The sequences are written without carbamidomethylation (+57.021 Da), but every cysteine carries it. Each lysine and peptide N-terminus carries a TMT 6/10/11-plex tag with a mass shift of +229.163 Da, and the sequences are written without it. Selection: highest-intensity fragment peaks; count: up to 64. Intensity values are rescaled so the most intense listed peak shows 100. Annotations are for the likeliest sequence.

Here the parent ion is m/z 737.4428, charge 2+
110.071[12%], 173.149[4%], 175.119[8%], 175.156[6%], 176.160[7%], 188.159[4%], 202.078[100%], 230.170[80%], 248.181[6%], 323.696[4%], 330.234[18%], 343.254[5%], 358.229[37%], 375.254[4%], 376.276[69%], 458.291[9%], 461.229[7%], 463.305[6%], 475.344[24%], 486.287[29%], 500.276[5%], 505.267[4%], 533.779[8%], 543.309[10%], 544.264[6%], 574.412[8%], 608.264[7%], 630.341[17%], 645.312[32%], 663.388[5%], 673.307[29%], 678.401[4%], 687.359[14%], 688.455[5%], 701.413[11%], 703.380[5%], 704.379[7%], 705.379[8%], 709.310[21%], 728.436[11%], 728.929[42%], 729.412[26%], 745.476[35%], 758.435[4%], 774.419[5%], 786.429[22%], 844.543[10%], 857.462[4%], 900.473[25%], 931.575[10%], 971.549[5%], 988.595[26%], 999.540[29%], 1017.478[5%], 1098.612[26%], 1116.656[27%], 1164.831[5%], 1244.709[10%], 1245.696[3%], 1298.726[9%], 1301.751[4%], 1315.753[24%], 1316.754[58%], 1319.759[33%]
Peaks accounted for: y1 376.276, y2 475.344, y3 574.412, y4 688.455, y5 745.476, y6 844.543, y7 931.575, y8 988.595, y9 1116.656, b1 358.229, b2 486.287, b3 543.309, b4 630.341, b5 729.412, b6 786.429, b7 900.473, b8 999.540, b9 1098.612, a1 330.234, a2 458.291, a5 701.413, a6 758.435, a8 971.549, p-H2O++ 728.436, p-NH3++ 728.929, intact tag 230.170
Best candidate: QQGSVGNVVK - very high
Modified residues: only the fixed ones; Elemental formula: C58[13C]8H114N16[15N]2O19; Calculated monoisotopic mass: 1472.8717 Da; Mass error: -0.4 ppm; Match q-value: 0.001; Precursor neutral mass: 1472.871 Da

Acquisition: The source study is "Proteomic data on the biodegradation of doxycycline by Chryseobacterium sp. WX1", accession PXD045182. The specimen is from Chryseobacterium sp. P567. The sample: strain: WX1; material: cells; time: 24 h; medium: doxycycline degradation medium. Digestion: trypsin. Data were collected with HCD fragmentation on Orbitrap Exploris 480.